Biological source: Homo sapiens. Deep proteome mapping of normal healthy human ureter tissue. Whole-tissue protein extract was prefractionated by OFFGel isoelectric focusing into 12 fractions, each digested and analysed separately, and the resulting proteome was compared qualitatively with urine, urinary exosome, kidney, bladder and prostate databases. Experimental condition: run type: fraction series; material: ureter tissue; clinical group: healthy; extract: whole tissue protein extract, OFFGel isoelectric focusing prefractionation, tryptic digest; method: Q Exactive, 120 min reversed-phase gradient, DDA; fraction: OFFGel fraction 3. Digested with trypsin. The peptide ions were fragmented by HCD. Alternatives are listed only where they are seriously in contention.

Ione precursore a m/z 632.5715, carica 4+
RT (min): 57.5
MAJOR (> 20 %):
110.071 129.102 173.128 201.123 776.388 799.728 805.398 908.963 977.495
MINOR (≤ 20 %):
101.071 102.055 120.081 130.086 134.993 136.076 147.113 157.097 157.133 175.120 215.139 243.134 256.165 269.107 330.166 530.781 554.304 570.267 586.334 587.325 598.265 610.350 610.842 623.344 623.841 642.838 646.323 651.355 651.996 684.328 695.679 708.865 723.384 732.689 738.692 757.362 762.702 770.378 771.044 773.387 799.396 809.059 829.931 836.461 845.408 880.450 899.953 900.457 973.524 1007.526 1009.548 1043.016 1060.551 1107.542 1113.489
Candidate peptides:
- ISIEMHGTLEDQLSHLRQYEK	99%
Mods: none | Molecular formula: C109H175N31O36S | Calculated mass: 2526.2537 Da | Precursor mass error: +1.3 ppm | Share of listed intensity explained: 75% | Bond coverage: 17 of 20 | From protein: Alpha-actinin-1 (ACTN1, P12814) | Location: 656-676 | Species: Homo sapiens | Observed mass: 2526.257 Da | Residues the ladder does not order: R17-E20
Annotation:
101.071	Q immonium
102.055	E immonium
110.071	H immonium
129.102	y1-H2O
130.086	y1-NH3
136.076	Y immonium
147.113	y1
173.128	a2
201.123	b2
215.139	internal TL
243.134	internal IE
269.107	internal MH
330.166	internal SIE
530.781	y8^2+
587.325	y9^2+
642.838	y10-NH3^2+
651.355	y10^2+
651.996	y16^3+
695.679	y17^3+
708.865	y11^2+
723.384	y5
738.692	y18^3+
773.387	y12^2+
776.388	y19^3+
805.398	y20^3+
829.931	y13^2+
836.461	y6
880.450	y14^2+
899.953	y15-H2O^2+
900.457	y15-NH3^2+
908.963	y15^2+
973.524	y7
977.495	y16^2+
1043.016	y17^2+
1060.551	y8
1107.542	y18^2+